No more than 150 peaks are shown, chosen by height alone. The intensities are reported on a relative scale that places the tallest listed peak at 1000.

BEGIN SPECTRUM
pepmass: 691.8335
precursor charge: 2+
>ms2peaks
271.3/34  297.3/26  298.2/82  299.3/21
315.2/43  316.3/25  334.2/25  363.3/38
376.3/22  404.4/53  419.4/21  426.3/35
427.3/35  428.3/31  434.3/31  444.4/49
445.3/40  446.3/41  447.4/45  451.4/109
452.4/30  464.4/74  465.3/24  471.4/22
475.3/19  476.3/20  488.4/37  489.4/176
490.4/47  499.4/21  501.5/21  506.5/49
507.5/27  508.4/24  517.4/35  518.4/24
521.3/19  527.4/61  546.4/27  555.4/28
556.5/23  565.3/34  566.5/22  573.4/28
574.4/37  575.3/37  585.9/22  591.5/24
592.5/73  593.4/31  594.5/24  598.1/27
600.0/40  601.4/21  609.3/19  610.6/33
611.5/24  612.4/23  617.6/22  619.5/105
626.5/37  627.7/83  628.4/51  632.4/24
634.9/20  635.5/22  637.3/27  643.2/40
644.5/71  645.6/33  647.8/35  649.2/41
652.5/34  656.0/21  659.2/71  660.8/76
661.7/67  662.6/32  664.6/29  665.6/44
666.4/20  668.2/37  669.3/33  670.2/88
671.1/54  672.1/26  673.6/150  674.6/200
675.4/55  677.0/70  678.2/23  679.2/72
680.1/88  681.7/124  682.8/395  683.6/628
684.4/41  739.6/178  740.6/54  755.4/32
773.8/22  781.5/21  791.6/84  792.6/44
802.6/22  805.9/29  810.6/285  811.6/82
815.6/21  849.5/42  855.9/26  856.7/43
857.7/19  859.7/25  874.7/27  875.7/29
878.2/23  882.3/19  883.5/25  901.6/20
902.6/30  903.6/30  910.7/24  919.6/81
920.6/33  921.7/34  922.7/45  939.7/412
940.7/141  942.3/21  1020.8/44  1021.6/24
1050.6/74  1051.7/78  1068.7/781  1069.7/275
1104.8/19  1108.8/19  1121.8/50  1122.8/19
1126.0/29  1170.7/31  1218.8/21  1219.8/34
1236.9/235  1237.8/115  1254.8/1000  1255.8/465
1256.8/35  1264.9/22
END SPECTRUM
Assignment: KWEEAFQTTDK
ID confidence: very high, 99%
Other contenders: none
PTMs: none; Precursor error: +0.8 ppm; Neutral mass: 1381.652 Da; Order not fixed by the main ion series: none
Marked peaks: b2-NH3 = 298.2 | y3 = 363.3 | b3 = 444.4 | y4-NH3 = 447.4 | y4 = 464.4 | y4 13C = 465.3 | b4 = 573.4 | y5 = 592.5 | y5 13C = 593.4 | b5-H2O = 626.5 | b5 = 644.5 | b5 13C = 645.6 | precursor-H2O^2 = 682.8 | y6 = 739.6 | y6 13C = 740.6 | b6 = 791.6 | y7 = 810.6 | y7 13C = 811.6 | b7-H2O = 901.6 | b7-NH3 = 902.6 | b7 = 919.6 | b7 13C = 920.6 | y8-NH3 = 922.7 | y8 = 939.7 | y8 13C = 940.7 | b8 = 1020.8 | y9-NH3 = 1051.7 | y9 = 1068.7 | y9 13C = 1069.7 | b9 = 1121.8 | b9 13C = 1122.8 | b10-NH3 = 1219.8 | b10 = 1236.9 | b10 13C = 1237.8 | y10 = 1254.8 | y10 13C = 1255.8

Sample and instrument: Sample species: Selaginella moellendorffii. Sample conditions: run type: fraction series; material: green tissue; extract: native protein extract, size exclusion chromatography; fraction: SEC fraction 26. Enzyme: trypsin. Instrument = Orbitrap Fusion Lumos. Expect fragment mass errors of up to 0.5 m/z.